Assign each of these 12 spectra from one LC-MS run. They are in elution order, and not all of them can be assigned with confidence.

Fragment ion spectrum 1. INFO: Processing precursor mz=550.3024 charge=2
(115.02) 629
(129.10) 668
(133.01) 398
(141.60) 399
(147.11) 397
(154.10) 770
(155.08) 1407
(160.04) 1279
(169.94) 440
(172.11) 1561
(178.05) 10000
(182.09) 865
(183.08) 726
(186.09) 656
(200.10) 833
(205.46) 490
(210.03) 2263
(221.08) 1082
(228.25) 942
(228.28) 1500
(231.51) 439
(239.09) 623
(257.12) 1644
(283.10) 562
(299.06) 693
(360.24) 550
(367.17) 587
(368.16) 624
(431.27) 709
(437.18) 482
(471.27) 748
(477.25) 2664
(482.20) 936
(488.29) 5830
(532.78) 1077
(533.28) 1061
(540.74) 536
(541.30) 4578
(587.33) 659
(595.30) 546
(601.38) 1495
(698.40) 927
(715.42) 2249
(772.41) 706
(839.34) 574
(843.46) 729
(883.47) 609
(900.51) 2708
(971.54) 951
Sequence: QAGQNIGAGRK [almost certain, 99%]
What each peak is: {"147.11": "y1", "360.24": "y3", "431.27": "y4", "488.29": "y5", "601.38": "y6", "715.42": "y7", "900.51": "y9", "971.54": "y10", "200.10": "b2", "257.12": "b3", "477.25": "b10(2+)", "129.10": "y1-18", "471.27": "y5-17", "698.40": "y7-17", "883.47": "y9-17", "182.09": "b2-18", "183.08": "b2-17", "367.17": "b4-18", "368.16": "b4-17", "482.20": "b5-17", "172.11": "a2", "541.30": "precursor-18(2+)", "186.09": "internal-GQ"}

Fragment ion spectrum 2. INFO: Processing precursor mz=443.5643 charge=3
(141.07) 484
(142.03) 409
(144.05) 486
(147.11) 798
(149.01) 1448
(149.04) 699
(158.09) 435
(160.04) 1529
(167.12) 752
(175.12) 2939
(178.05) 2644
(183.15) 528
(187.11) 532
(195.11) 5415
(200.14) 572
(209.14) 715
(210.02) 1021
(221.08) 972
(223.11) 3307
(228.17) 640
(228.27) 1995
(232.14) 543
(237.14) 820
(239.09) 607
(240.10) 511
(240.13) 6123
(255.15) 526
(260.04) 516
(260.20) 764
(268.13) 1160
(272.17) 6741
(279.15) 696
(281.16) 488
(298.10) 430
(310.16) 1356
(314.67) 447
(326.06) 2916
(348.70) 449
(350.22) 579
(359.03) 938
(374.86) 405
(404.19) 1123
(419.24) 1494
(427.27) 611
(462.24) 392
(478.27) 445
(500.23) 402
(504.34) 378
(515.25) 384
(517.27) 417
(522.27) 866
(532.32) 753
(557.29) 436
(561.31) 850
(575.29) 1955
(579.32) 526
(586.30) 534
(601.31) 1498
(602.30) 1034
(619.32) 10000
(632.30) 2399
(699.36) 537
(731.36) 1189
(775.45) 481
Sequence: HVLQTYAAGDPR at M+1 [almost certain, 99%]
What each peak is: {"175.12": "y1", "272.17": "y2", "515.25": "y5", "586.30": "y6", "237.14": "b2", "350.22": "b3", "478.27": "b4", "579.32": "b5", "158.09": "y1-17", "255.15": "y2-17", "561.31": "b5-18", "281.16": "b5-18(2+)", "462.24": "b9-18(2+)", "209.14": "a2"}

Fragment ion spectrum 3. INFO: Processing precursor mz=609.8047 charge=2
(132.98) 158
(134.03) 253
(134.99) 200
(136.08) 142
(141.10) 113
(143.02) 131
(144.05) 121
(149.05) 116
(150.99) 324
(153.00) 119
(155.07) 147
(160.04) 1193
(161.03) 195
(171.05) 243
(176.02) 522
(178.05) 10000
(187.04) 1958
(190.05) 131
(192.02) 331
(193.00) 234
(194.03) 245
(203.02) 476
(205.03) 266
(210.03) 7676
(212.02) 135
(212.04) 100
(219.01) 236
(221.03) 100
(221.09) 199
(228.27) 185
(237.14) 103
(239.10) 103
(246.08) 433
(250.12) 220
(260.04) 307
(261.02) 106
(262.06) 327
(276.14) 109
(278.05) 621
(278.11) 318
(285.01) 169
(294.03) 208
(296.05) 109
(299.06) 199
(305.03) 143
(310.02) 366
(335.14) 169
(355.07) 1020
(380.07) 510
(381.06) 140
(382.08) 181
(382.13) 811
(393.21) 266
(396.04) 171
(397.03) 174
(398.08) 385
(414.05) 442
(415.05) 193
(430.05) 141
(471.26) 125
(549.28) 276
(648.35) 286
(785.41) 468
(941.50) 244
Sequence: NYGVHVLC[Carbamidomethyl]TR [about even, 50%]; or other [about even, 50%]
What each peak is: {"549.28": "y4", "648.35": "y5", "785.41": "y6", "393.21": "y6(2+)", "941.50": "y8", "471.26": "y8(2+)", "278.11": "b2", "335.14": "b3", "250.12": "a2", "136.08": "immonium Y"}

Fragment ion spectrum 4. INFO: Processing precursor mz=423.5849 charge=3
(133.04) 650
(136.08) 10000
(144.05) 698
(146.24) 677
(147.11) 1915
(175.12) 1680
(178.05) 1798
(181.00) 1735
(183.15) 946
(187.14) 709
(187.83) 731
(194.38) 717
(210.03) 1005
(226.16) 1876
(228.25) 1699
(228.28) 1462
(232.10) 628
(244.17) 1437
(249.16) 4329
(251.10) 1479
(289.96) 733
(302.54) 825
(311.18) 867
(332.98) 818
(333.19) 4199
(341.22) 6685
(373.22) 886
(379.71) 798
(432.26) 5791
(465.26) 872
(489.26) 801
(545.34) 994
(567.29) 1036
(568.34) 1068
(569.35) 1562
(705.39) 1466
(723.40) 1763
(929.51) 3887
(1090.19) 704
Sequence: LPKPGETIVGTR at M+1 [highly likely, 90%]
What each peak is: {"175.12": "y1", "333.19": "y3", "432.26": "y4", "545.34": "y5", "929.51": "y9", "465.26": "y9(2+)", "723.40": "b7", "379.71": "y7-17(2+)", "183.15": "a2"}

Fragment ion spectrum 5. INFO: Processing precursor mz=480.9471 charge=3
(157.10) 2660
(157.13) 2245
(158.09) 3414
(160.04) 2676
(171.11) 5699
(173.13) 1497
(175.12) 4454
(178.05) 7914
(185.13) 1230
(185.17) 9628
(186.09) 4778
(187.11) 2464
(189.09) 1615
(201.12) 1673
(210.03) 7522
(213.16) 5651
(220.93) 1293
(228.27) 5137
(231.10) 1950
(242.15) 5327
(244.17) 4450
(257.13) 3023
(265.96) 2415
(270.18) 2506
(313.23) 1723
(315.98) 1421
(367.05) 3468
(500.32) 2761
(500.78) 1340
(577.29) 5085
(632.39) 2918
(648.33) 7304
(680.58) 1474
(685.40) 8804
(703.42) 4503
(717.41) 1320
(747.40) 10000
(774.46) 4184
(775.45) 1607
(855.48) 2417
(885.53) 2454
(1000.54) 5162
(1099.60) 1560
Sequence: VGLAVDTVGQAGKPK at M+1 [almost certain, 99%]
What each peak is: {"244.17": "y2", "500.32": "y5", "685.40": "y7", "885.53": "y9", "1000.54": "y10", "500.78": "y10(2+)", "1099.60": "y11", "157.10": "b2", "270.18": "b3", "242.15": "y5-17(2+)", "257.13": "internal-GQA"}

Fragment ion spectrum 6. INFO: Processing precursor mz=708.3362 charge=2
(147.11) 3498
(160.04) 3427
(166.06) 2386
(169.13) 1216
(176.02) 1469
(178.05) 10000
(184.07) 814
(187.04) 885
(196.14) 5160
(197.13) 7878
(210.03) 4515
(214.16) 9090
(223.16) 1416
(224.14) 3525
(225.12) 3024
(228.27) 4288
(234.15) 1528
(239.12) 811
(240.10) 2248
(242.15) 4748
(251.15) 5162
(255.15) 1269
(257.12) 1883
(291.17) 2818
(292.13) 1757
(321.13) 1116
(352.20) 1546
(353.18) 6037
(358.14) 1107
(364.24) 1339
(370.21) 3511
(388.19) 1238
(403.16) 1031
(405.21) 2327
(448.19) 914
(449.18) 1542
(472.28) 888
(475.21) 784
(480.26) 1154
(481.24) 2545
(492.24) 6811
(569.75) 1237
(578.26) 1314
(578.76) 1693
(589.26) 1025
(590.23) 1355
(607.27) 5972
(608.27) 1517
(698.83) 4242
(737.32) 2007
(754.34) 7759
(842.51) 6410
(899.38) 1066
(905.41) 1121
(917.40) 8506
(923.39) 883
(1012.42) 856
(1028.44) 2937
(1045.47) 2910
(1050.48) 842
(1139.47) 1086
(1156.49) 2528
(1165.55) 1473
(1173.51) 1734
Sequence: QLQQYFDSNGSK at M+1 [almost certain, 99%]
What each peak is: {"147.11": "y1", "234.15": "y2", "291.17": "y3", "405.21": "y4", "492.24": "y5", "607.27": "y6", "754.34": "y7", "917.40": "y8", "1045.47": "y9", "1173.51": "y10", "242.15": "b2", "370.21": "b3", "388.19": "y4-17", "475.21": "y5-17", "589.26": "y6-18", "590.23": "y6-17", "737.32": "y7-17", "1028.44": "y9-17", "1156.49": "y10-17", "578.26": "y10-18(2+)", "578.76": "y10-17(2+)", "224.14": "b2-18", "225.12": "b2-17", "352.20": "b3-18", "353.18": "b3-17", "480.26": "b4-18", "481.24": "b4-17", "905.41": "b7-18", "214.16": "a2", "698.83": "precursor-18(2+)", "257.12": "internal-QQ", "292.13": "internal-QY"}

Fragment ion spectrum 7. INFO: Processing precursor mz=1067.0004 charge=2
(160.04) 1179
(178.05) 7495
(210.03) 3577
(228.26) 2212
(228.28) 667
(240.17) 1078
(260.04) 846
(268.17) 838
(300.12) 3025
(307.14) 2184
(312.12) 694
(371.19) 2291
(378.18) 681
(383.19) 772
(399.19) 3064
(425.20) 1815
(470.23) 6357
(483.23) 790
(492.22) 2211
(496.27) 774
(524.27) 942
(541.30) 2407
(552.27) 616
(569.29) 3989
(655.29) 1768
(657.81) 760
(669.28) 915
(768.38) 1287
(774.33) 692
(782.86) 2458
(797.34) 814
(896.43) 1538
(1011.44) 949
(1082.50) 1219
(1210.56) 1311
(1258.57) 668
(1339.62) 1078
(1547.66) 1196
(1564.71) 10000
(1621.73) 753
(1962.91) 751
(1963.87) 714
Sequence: [Carbamidomethyl]-LPSDVPQEQADQLYNAC[Carbamidomethyl]K [highly likely, 90%]
What each peak is: {"307.14": "y2", "378.18": "y3", "492.22": "y4", "655.29": "y5", "768.38": "y6", "896.43": "y7", "1082.50": "y9", "1210.56": "y10", "1564.71": "y13", "782.86": "y13(2+)", "1962.91": "y17", "268.17": "b2", "470.23": "b4", "569.29": "b5", "240.17": "a2", "541.30": "a5", "300.12": "internal-PSD", "399.19": "internal-PSDV"}

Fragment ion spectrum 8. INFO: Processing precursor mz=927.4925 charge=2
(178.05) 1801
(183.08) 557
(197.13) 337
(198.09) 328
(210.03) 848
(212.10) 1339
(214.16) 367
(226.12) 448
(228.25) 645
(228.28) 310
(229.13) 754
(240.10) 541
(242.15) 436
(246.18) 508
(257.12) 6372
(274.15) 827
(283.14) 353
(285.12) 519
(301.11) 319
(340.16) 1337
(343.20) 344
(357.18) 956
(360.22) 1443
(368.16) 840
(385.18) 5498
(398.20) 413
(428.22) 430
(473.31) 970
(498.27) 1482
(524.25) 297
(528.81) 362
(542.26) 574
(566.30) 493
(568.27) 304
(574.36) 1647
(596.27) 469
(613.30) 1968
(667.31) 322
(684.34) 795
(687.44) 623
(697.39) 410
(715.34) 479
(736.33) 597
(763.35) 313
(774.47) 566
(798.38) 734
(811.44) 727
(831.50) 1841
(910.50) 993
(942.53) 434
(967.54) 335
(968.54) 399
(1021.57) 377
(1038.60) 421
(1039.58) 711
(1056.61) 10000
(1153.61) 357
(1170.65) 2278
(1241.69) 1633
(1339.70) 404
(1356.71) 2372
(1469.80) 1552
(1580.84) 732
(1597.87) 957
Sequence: [Carbamidomethyl]-AQQLDANPQGSLTLNVK [more likely than not, 65%]; or other [less likely, 35%]
What each peak is: {"246.18": "y2", "360.22": "y3", "473.31": "y4", "574.36": "y5", "687.44": "y6", "774.47": "y7", "831.50": "y8", "1056.61": "y10", "528.81": "y10(2+)", "1170.65": "y11", "1241.69": "y12", "1356.71": "y13", "1469.80": "y14", "1597.87": "y15", "257.12": "b2", "385.18": "b3", "498.27": "b4", "613.30": "b5", "684.34": "b6", "798.38": "b7", "343.20": "y3-17", "942.53": "y9-17", "1038.60": "y10-18", "1039.58": "y10-17", "1580.84": "y15-17", "240.10": "b2-17", "368.16": "b3-17", "596.27": "b5-17", "667.31": "b6-17", "229.13": "a2", "212.10": "internal-NP", "214.16": "internal-QL-28", "226.12": "internal-PQ", "242.15": "internal-QL", "283.14": "internal-ANP", "301.11": "internal-DAN", "340.16": "internal-NPQ", "357.18": "internal-QLD", "428.22": "internal-QLDA"}

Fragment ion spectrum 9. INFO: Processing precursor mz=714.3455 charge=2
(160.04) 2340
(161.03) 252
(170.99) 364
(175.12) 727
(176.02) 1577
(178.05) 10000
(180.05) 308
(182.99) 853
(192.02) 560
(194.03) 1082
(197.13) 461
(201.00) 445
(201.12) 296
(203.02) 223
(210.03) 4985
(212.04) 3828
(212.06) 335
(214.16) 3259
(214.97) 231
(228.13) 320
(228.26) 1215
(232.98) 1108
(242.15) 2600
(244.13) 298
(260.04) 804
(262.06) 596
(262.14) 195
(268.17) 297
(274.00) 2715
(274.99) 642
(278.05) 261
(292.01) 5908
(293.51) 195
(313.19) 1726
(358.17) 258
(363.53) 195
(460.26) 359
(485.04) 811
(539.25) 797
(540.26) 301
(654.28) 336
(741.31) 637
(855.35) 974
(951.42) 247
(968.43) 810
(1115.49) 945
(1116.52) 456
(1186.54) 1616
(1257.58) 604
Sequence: [Carbamidomethyl]-IAAFLNSDNYDK [highly likely, 85%]; or other [less likely, 15%]
What each peak is: {"262.14": "y2", "539.25": "y4", "654.28": "y5", "741.31": "y6", "855.35": "y7", "968.43": "y8", "1115.49": "y9", "1186.54": "y10", "1257.58": "y11", "242.15": "b2", "313.19": "b3", "460.26": "b4", "244.13": "y2-18", "214.16": "a2"}

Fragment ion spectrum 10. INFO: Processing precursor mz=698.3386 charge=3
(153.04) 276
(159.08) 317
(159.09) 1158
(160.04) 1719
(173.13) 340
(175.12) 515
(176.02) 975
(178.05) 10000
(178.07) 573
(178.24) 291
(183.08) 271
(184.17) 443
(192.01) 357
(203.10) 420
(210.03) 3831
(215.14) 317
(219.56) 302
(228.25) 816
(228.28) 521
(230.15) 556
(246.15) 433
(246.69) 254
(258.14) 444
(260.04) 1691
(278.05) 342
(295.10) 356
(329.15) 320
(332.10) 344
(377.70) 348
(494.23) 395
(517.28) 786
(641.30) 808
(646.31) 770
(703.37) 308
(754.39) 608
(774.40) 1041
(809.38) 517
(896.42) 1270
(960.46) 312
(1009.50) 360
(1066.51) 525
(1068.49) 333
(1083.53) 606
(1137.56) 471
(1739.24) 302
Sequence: HEINFINSAGLSYEAAEAR at M+1 [about even, 60%]; or HEINFIN[Deamidated]SAGLSYEAAEAR [less likely, 30%]
What each peak is, assuming the first: {"175.12": "y1", "246.15": "y2", "517.28": "y5", "646.31": "y6", "809.38": "y7", "896.42": "y8", "1009.50": "y9", "1066.51": "y10", "1137.56": "y11", "494.23": "b4", "641.30": "b5", "754.39": "b6", "377.70": "b6(2+)", "1083.53": "b10", "258.14": "internal-GLS"}

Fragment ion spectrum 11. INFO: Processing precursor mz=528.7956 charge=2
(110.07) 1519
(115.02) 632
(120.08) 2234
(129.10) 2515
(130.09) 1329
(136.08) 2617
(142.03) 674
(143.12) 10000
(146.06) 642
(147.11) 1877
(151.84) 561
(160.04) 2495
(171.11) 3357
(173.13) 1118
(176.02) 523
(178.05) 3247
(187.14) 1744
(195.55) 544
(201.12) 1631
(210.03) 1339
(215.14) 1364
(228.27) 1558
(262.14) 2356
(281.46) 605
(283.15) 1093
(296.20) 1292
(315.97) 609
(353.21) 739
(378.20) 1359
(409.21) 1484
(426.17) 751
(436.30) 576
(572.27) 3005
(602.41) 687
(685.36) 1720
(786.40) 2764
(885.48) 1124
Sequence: GIVTIYFDK at M+1 [almost certain, 99%]
What each peak is: {"147.11": "y1", "262.14": "y2", "409.21": "y3", "572.27": "y4", "685.36": "y5", "786.40": "y6", "885.48": "y7", "171.11": "b2", "129.10": "y1-18", "130.09": "y1-17", "353.21": "b4-18", "143.12": "a2", "173.13": "internal-VT-28", "187.14": "internal-TI-28", "201.12": "internal-VT", "215.14": "internal-TI", "378.20": "internal-TIY", "426.17": "internal-YFD", "120.08": "immonium F", "136.08": "immonium Y"}

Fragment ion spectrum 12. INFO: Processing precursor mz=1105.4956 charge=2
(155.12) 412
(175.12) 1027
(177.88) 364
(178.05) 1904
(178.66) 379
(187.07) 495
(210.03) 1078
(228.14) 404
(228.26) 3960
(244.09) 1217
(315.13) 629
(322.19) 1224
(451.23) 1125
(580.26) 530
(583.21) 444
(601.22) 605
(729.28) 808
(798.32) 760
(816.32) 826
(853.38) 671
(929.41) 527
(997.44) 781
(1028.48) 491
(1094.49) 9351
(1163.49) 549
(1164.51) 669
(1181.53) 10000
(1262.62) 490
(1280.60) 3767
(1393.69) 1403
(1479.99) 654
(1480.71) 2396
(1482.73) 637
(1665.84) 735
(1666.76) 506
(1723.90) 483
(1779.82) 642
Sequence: DAGADGGGQSLVSPGSC[Carbamidomethyl]LEEFR at M+1 [almost certain, 99%]
What each peak is: {"175.12": "y1", "322.19": "y2", "451.23": "y3", "853.38": "y6", "997.44": "y8", "1094.49": "y9", "1181.53": "y10", "1280.60": "y11", "1393.69": "y12", "1480.71": "y13", "1779.82": "y17", "187.07": "b2", "244.09": "b3", "315.13": "b4", "601.22": "b8", "729.28": "b9", "816.32": "b10", "1164.51": "y10-17", "583.21": "b8-18"}

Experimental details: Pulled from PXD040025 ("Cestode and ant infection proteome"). Taxon: Temnothorax nylanderi. Proteolytic enzyme: trypsin. For these measurements the instrument was Q Exactive HF and fragmentation was done by HCD.